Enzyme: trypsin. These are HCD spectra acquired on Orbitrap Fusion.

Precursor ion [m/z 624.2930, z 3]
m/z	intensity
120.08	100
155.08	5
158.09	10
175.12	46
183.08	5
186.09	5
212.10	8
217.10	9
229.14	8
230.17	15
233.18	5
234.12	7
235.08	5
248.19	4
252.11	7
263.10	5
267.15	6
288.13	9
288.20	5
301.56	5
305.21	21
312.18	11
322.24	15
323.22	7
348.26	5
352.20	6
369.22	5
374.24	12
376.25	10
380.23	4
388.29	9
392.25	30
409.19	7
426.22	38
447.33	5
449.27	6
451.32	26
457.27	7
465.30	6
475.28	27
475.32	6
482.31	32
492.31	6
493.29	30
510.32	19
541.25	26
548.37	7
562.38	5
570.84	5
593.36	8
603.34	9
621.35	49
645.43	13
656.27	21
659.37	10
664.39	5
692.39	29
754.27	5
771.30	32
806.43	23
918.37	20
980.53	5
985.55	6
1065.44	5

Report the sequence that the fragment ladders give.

Precursor m/z 624.2930 at 3+ works out to 1869.857 Da neutral mass.

Start at 19.018 (water plus a proton) and follow the y series from the C-terminus:
y1 175.12: +156.10 = R
y2 312.18: +137.06 = H
y3 426.22: +114.04 = N
y4 541.25: +115.03 = D
y5 656.27: +115.02 = D
y6 771.30: +115.03 = D
y7 918.37: +147.07 = F
y8 1065.44: +147.07 = F
Going from the last y ion to the whole peptide (MH+): 805.42 = a gap, not read here

With a proton (1.007) as the starting point, the b ladder from the N-terminus reads:
b1 392.25: +391.24 = S with the terminal +304.21
b2 493.29: +101.04 = T
b3 621.35: +128.06 = Q
b4 692.39: +71.04 = A
b5 806.43: +114.04 = N

We match the spectrum to (+304.21)-STQANFFDDDNHR, calculated mass 1869.857 Da.

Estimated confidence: 99%
Peak assignments: 120.08 -> immonium F; 621.35 -> b3; 175.12 -> y1; 426.22 -> y3; 771.30 -> y6; 392.25 -> b1; 493.29 -> b2; 692.39 -> b4; 475.28 -> b2-18; 541.25 -> y4; 806.43 -> b5; 305.21 -> whole tag; 656.27 -> y5; 918.37 -> y7; 312.18 -> y2; 158.09 -> y1-17; 603.34 -> b3-18; 593.36 -> a3; 409.19 -> y3-17; 252.11 -> int NH; 465.30 -> a2; 664.39 -> a4; 1065.44 -> y8; 186.09 -> int AN; 754.27 -> y6-17; 263.10 -> int FD